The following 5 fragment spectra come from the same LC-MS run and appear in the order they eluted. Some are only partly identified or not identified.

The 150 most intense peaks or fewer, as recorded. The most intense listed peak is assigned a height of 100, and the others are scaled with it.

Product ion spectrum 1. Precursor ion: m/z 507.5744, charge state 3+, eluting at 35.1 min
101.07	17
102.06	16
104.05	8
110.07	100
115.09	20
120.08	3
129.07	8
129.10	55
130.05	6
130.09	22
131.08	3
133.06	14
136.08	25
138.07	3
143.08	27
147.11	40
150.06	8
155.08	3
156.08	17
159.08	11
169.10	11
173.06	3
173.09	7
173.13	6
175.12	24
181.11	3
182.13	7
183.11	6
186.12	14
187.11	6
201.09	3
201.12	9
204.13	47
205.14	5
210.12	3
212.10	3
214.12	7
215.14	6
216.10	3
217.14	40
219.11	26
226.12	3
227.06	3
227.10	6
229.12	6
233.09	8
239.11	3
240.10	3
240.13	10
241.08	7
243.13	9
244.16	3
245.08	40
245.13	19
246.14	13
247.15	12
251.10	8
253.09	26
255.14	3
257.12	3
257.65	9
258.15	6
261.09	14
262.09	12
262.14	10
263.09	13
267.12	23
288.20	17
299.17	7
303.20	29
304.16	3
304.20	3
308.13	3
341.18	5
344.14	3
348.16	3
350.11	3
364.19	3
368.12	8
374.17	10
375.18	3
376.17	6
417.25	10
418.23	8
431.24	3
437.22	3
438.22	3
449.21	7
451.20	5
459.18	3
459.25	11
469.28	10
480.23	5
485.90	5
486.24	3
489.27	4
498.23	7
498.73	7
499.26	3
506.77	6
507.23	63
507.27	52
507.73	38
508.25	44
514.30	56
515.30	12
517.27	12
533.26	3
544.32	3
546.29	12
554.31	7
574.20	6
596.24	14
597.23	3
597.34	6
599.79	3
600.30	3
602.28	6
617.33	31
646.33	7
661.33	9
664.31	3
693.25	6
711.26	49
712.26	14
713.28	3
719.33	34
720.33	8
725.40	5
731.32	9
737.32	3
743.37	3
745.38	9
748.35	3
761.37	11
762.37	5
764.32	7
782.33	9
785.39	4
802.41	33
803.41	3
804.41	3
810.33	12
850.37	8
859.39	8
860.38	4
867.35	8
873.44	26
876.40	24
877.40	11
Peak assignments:
  175.12 y1
  288.20 y2
  417.25 y3
  514.30 y4
  257.65 y4++
  661.33 y5
  258.15 b2
  173.09 b3++
  602.28 b5
  731.32 b6
  859.39 b7
  597.34 y5-CH4SO
  725.40 y6-CH4SO
  240.13 b2-H2O
  101.07 Imm-Q
  102.06 Imm-E
  104.05 Imm-M
  515.30 y4 isotope
  860.38 b7 isotope
ID: KESQEEQM(ox)PELR at M+1
P(correct): 90%
Formula: C61H102N18O25S | Cleavages seen: 9 of 11

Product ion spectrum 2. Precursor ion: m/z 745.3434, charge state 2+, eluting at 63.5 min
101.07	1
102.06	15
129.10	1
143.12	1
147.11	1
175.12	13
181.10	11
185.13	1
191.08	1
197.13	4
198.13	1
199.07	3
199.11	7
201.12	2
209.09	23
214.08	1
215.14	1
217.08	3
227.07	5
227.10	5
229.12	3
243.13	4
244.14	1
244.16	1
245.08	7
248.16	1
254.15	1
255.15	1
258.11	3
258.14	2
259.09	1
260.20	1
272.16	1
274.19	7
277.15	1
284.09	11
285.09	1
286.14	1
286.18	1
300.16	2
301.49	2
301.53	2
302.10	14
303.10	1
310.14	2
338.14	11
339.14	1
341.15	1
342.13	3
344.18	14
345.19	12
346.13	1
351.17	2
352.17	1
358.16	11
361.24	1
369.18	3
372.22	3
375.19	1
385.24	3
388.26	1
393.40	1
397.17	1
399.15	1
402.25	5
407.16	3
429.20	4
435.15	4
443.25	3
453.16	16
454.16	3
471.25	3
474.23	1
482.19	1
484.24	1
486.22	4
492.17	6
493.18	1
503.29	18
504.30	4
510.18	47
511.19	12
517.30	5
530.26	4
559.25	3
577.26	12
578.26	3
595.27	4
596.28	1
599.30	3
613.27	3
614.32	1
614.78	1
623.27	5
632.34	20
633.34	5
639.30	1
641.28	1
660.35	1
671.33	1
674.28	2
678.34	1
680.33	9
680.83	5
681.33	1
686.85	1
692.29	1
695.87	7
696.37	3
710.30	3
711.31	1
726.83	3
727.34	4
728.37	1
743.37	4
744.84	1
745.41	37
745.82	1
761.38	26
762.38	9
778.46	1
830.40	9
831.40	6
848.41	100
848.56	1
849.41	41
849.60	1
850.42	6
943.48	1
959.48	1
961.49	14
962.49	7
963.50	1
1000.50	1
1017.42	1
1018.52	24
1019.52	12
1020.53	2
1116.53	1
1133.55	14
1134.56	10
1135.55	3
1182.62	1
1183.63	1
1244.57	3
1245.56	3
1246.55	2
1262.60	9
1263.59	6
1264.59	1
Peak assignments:
  175.12 y1
  274.19 y2
  402.25 y3
  503.29 y4
  632.34 y5
  761.38 y6
  848.41 y7
  961.49 y8
  1018.52 y9
  1133.55 y10
  1262.60 y11
  680.33 y12++
  227.10 b2
  641.28 b6
  743.37 y6-H2O
  830.40 y7-H2O
  943.48 y8-H2O
  1000.50 y9-H2O
  1244.57 y11-H2O
  1245.56 y11-NH3
  209.09 b2-H2O
  338.14 b3-H2O
  453.16 b4-H2O
  510.18 b5-H2O
  623.27 b6-H2O
  710.30 b7-H2O
  102.06 a1
  199.11 a2
  744.84 parent++
  199.07 int SE-H2O
  201.12 int LS
  217.08 int SE
  227.07 int ED-H2O
  245.08 int ED
  259.09 int EE
  284.09 int EDG-H2O
  286.14 int DGL
  302.10 int EDG
  342.13 int PED
  346.13 int SEE
  399.15 int PEDG
  101.07 Imm-Q
  285.09 int EDG-H2O isotope
  303.10 int EDG isotope
  339.14 b3-H2O isotope
  454.16 b4-H2O isotope
  504.30 y4 isotope
  511.19 b5-H2O isotope
  633.34 y5 isotope
  680.83 y12++ isotope
  681.33 y12++ 2nd isotope
  711.31 b7-H2O isotope
  762.38 y6 isotope
  831.40 y7-H2O isotope
  849.41 y7 isotope
  850.42 y7 2nd isotope
  962.49 y8 isotope
  963.50 y8 2nd isotope
  1019.52 y9 isotope
  1020.53 y9 2nd isotope
  1134.56 y10 isotope
  1135.55 y10 2nd isotope
  1263.59 y11 isotope
  1264.59 y11 2nd isotope
ID: EPEDGLSEETQVR at M+1
P(correct): 99%
Formula: C60H97N17O27 | Cleavages seen: 12 of 12

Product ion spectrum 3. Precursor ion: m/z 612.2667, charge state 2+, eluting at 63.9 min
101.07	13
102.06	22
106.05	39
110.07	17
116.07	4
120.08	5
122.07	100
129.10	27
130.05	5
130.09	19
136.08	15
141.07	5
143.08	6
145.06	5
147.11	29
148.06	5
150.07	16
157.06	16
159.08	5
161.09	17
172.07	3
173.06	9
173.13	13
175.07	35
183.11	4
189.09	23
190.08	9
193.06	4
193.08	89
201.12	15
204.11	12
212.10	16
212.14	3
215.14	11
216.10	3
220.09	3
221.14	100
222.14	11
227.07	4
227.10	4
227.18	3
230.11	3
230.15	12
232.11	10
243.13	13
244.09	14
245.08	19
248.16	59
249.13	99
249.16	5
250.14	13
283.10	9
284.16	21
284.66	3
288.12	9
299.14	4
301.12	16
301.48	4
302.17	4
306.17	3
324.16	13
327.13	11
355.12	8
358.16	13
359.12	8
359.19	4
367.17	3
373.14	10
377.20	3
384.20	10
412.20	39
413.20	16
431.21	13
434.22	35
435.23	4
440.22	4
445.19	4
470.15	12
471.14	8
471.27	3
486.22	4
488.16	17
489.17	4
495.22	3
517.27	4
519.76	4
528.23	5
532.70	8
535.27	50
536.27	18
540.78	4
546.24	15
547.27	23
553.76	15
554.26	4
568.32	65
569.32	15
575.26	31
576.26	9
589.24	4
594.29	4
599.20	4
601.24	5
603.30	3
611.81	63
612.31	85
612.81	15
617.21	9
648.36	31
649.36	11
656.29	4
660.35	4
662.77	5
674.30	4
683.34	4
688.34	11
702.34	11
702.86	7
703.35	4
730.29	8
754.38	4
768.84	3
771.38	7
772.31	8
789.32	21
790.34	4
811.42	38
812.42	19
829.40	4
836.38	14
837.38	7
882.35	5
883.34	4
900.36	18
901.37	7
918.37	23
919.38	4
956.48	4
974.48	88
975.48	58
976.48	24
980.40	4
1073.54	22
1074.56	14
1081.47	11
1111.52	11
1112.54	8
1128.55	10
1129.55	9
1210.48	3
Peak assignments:
  106.05 y1
  193.08 y2
  306.17 y3
  189.09 b2
  302.17 b3
  431.21 b4
  546.24 b5
  674.30 b6
  789.32 b7
  918.37 b8
  175.07 y2-H2O
  284.16 b3-H2O
  528.23 b5-H2O
  656.29 b6-H2O
  772.31 b7-NH3
  900.36 b8-H2O
  161.09 a2
  101.07 Imm-Q
  102.06 Imm-E
  901.37 b8-H2O isotope
ID: TSIEDQDELSS
P(correct): 99%
Formula: C48H78N12O25 | Cleavages seen: 9 of 10 | Peptide ends: one end was not made by the enzyme

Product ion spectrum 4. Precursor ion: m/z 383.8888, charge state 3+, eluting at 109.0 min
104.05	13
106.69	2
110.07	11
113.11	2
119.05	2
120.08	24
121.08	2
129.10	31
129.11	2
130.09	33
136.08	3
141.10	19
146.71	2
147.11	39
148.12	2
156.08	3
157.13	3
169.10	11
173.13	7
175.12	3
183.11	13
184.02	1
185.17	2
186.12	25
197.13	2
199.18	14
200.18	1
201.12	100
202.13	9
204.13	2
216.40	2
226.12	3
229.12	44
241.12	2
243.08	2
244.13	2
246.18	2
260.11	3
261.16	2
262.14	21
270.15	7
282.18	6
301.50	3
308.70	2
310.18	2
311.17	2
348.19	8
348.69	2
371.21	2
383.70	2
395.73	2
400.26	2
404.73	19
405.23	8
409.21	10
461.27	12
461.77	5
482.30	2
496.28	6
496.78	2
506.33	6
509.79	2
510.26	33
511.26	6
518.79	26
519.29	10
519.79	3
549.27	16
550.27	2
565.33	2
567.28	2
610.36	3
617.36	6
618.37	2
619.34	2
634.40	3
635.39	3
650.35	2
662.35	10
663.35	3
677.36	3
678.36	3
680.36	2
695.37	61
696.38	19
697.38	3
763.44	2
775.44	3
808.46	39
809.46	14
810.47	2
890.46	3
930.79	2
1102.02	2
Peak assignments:
  147.11 y1
  262.14 y2
  409.21 y3
  510.26 y4
  695.37 y5
  348.19 y5++
  808.46 y6
  404.73 y6++
  461.27 y7++
  518.79 y8++
  229.12 b2
  129.10 y1-H2O
  130.09 y1-NH3
  244.13 y2-H2O
  677.36 y5-H2O
  395.73 y6-H2O++
  509.79 y8-H2O++
  201.12 a2
  400.26 int IK(cam)T
  549.27 int K(cam)TFD
  120.08 Imm-F
  121.08 Imm-F isotope
  148.12 y1 isotope
  202.13 a2 isotope
  405.23 y6++ isotope
  461.77 y7++ isotope
  511.26 y4 isotope
  519.29 y8++ isotope
  519.79 y8++ 2nd isotope
  550.27 int K(cam)TFD isotope
  696.38 y5 isotope
  697.38 y5 2nd isotope
  809.46 y6 isotope
  810.47 y6 2nd isotope
ID: IDLIK(cam)TFDK
P(correct): 75%

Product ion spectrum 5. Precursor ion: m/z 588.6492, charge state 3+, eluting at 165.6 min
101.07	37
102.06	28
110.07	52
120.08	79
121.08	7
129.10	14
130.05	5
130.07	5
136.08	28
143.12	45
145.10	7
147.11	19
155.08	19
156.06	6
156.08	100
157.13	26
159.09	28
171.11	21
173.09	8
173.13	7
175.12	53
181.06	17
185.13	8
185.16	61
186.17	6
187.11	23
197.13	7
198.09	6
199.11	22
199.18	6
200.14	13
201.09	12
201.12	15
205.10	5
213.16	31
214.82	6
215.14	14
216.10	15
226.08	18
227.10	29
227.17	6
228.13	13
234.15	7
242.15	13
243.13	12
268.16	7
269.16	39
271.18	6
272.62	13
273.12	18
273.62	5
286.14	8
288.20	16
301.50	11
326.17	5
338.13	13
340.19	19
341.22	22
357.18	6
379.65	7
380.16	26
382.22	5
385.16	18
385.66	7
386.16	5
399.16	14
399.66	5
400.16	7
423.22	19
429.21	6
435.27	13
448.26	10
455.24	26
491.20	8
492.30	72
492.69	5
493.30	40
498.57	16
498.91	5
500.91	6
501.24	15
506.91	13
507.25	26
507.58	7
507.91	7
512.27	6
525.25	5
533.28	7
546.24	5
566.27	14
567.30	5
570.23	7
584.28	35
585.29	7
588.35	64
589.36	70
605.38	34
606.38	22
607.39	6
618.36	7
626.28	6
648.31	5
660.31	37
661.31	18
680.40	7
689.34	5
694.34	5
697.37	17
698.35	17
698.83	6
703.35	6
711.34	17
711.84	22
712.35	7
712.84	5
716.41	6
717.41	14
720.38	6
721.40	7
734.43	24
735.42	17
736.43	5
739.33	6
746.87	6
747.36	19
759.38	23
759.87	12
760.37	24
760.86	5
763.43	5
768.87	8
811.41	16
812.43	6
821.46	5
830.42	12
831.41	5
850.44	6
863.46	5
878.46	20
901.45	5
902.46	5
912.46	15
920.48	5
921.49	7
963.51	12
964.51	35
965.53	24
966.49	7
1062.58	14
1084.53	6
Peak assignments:
  156.08 y1
  269.16 y2
  455.24 y3
  584.28 y4
  697.37 y5
  811.41 y6
  912.46 y7
  1084.53 y9
  213.16 b2
  341.22 b3
  567.30 b5
  680.40 b6
  566.27 y4-H2O
  340.19 y5-H2O++
  703.35 y12-H2O++
  763.43 b7-H2O
  185.16 a2
  357.18 int NIE
  429.21 int IEW
  512.27 int PELTA
  101.07 Imm-Q
  102.06 Imm-E
  110.07 Imm-H
  159.09 Imm-W
  186.17 a2 isotope
  585.29 y4 isotope
ID: VLQPELTATNIEWIH
P(correct): 99%
Formula: C81H126N20O24 | Cleavages seen: 11 of 14 | Peptide ends: one end was not made by the enzyme

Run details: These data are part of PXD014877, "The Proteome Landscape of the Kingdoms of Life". The sample: organism: Gallus gallus; fraction: high-pH fraction 7. Cleaved with trypsin. The peptide ions were fragmented by HCD; the mass spectrometer was Q Exactive.